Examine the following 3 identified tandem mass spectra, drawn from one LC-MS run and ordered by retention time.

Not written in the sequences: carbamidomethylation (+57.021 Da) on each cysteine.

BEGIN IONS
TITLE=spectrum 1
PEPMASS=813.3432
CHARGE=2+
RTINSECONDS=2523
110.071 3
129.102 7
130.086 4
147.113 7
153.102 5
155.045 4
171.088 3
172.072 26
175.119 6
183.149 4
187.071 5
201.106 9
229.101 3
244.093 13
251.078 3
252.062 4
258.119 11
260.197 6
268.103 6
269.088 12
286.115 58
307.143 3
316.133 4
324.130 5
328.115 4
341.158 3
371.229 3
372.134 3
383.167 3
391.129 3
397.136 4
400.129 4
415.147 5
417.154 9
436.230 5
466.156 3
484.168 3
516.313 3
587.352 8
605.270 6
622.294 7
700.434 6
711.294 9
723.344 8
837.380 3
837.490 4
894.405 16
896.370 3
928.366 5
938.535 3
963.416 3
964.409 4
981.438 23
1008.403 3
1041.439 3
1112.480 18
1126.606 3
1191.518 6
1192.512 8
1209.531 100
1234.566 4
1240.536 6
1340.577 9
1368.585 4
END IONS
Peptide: NGNMPMSGNTGENFR
ID confidence: high, 99%
Order not fixed by the main ion series: N1-G2, G11-E12, N13-F14
Peak assignments: 175.119 (y1), 436.230 (y3), 622.294 (y5), 723.344 (y6), 837.380 (y7), 894.405 (y8), 981.438 (y9), 1112.480 (y10), 1209.531 (y11), 605.270 (y11++), 1340.577 (y12), 172.072 (b2), 286.115 (b3), 417.154 (b4), 964.409 (y9-NH3), 1191.518 (y11-H2O), 1192.512 (y11-NH3), 155.045 (b2-NH3), 268.103 (b3-H2O), 269.088 (b3-NH3), 400.129 (b4-NH3), 258.119 (a3), 187.071 (int(GE)), 201.106 (int(MP-CO)), 229.101 (int(MP)), 244.093 (int(EN)), 316.133 (int(PMS))

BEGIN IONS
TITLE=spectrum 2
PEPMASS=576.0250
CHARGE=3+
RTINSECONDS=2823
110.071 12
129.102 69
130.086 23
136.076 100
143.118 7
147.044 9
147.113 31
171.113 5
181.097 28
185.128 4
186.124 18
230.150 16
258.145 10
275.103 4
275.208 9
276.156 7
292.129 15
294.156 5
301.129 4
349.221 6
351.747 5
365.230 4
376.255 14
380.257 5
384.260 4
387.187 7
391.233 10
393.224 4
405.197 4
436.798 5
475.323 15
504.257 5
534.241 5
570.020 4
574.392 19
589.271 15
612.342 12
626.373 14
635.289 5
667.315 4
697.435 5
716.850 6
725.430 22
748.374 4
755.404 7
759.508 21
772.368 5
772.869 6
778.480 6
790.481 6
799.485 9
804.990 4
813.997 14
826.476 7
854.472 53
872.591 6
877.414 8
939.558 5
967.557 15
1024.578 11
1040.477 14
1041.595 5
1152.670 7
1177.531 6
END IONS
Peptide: VADRLGLELGKVVTKK
ID confidence: high, 99%
Order not fixed by the main ion series: D3-G6
Peak assignments: 147.113 (y1), 275.208 (y2), 376.255 (y3), 475.323 (y4), 574.392 (y5), 351.747 (y6++), 759.508 (y7), 380.257 (y7++), 872.591 (y8), 436.798 (y8++), 778.480 (y14++), 813.997 (y15++), 171.113 (b2), 612.342 (b6), 725.430 (b7), 854.472 (b8), 967.557 (b9), 1024.578 (b10), 1152.670 (b11), 626.373 (b12++), 790.481 (b15++), 129.102 (y1-H2O), 130.086 (y1-NH3), 804.990 (y15-H2O++), 143.118 (a2), 258.145 (a3), 697.435 (a7), 826.476 (a8), 939.558 (a9), 570.020 (p-H2O+++), 186.124 (int(GK)), 230.150 (int(TK)), 384.260 (int(GKVV))

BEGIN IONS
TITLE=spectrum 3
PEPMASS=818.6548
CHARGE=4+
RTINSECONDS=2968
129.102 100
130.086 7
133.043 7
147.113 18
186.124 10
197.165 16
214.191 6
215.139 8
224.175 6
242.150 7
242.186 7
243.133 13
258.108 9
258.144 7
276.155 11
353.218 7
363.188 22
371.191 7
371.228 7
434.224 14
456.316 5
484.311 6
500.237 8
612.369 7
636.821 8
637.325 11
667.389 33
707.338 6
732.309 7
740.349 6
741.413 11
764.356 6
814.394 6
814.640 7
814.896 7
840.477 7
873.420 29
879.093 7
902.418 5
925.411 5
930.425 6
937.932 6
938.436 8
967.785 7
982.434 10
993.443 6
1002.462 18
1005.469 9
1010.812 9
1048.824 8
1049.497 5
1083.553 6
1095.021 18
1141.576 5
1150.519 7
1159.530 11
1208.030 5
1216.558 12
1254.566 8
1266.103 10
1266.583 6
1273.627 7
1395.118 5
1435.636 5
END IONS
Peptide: KIEIQEVNEGKEEPGRPAGEVSMGCLASEK
ID confidence: high, 99%
Order not fixed by the main ion series: K1-I2, G10-K11, P14-R16, P17-V21, S22-M23, C25-L26
Peak assignments: 147.113 (y1), 276.155 (y2), 363.188 (y3), 434.224 (y4), 707.338 (y6), 764.356 (y7), 982.434 (y9), 1435.636 (y14), 873.420 (y17++), 937.932 (y18++), 1002.462 (y19++), 1095.021 (y21++), 1159.530 (y22++), 1216.558 (y23++), 1266.103 (y24++), 967.785 (y27+++), 1010.812 (y28+++), 242.186 (b2), 371.228 (b3), 484.311 (b4), 612.369 (b5), 741.413 (b6), 840.477 (b7), 1083.553 (b9), 129.102 (y1-H2O), 130.086 (y1-NH3), 258.144 (y2-H2O), 993.443 (y19-H2O++), 1150.519 (y22-H2O++), 1208.030 (y23-NH3++), 224.175 (b2-H2O), 353.218 (b3-H2O), 214.191 (a2), 456.316 (a4), 814.394 (p-NH3++++), 186.124 (int(GK)), 215.139 (int(IE-CO)), 242.150 (int(IQ)), 243.133 (int(IE)), 258.108 (int(QE)), 371.191 (int(EIQ)), 500.237 (int(EIQE)), 133.043 (C(cam) immonium), 814.640 (p-NH3++++ iso1), 814.896 (p-NH3++++ iso2), 938.436 (y18++ iso1)

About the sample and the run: Sample origin: Homo sapiens. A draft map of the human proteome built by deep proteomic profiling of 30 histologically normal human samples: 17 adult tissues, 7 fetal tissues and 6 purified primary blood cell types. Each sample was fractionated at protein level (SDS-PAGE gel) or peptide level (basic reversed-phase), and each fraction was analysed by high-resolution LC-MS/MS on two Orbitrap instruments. Sample details: clinical group: histologically normal; time: adult; material: testis; extract: basic reversed-phase peptide fractionation; method: basic reversed-phase fractionation, LTQ Orbitrap Elite; fraction: 24. Digestion: trypsin. Spectra were acquired by HCD fragmentation.